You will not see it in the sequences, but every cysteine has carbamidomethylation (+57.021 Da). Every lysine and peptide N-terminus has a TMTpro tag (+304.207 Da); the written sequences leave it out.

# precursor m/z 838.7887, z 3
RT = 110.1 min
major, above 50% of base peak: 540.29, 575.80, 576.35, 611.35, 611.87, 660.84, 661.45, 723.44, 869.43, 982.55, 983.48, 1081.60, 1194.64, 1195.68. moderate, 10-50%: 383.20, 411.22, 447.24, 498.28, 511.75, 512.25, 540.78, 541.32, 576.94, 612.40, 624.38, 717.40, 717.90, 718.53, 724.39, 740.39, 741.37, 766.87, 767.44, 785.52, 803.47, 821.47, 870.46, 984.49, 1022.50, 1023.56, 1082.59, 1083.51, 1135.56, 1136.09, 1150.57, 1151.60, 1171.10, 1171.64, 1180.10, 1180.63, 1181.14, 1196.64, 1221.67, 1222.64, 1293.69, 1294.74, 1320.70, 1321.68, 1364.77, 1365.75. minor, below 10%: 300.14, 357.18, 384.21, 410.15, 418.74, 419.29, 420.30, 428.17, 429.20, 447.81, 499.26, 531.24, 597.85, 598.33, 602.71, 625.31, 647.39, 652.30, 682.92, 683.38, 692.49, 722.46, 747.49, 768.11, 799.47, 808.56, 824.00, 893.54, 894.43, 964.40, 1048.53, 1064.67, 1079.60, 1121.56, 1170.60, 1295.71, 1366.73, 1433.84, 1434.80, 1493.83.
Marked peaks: 383.20 is y3 +HAR, 498.28 is y4 +D, 611.35 is y5 +L, 740.39 is y6 +E, 869.43 is y7 +E, 982.55 is y8 +L, 1081.60 is y9 +V, 1194.64 is y10 +L, 597.85 is y10²⁺, 1293.69 is y11 +V, 647.39 is y11²⁺, 1364.77 is y12 +A, 682.92 is y12²⁺, 1048.53 is y20²⁺, 420.30 is b1 +D, 624.38 is b3 +GF, 723.44 is b4 +V, 893.54 is b6 +LG, 1022.50 is b7 +E, 1079.60 is b8 +G, 1150.57 is b9 +A, 1221.67 is b10 +A, 1320.70 is b11 +V, 660.84 is b11²⁺, 1433.84 is b12 +L, 717.90 is b12²⁺, 766.87 is b13²⁺ +V, 1135.56 is b19²⁺, 1171.10 is b20²⁺ +A, 722.46 is y6-H2O, 808.56 is a5, 384.21 is y3 iso1, 499.26 is y4 iso1, 625.31 is b3 iso1, 724.39 is b4 iso1, 870.46 is y7 iso1, 1023.56 is b7 iso1, 1082.59 is y9 iso1, 1222.64 is b10 iso1, 1321.68 is b11 iso1, 1434.80 is b12 iso1
Call: DGFVLGEGAAVLVLEELDHAR (99%)
Chemical formula: C106[13C]7H181N27[15N]2O35; Calculated monoisotopic mass: 2513.3450 Da; Matched intensity: 46%; Backbone bonds with an ion: 18 of 20; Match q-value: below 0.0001; Protein's organism: Streptomyces formicae; Residues whose order the peaks leave open: G2-F3, L5-G6

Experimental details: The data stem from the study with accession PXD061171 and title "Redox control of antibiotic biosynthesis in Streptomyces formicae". Sample from Streptomyces formicae. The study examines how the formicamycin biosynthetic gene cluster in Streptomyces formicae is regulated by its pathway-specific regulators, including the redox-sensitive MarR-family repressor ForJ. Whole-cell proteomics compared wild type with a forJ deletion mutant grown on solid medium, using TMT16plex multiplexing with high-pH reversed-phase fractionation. Sample conditions: material: whole-cell biomass; medium: SFM agar; time: 5 days growth. Protease for the digest: trypsin. The peptide ions were fragmented by CID; the mass spectrometer was Orbitrap Eclipse. MS2 resolution: low (0.5 m/z tolerance).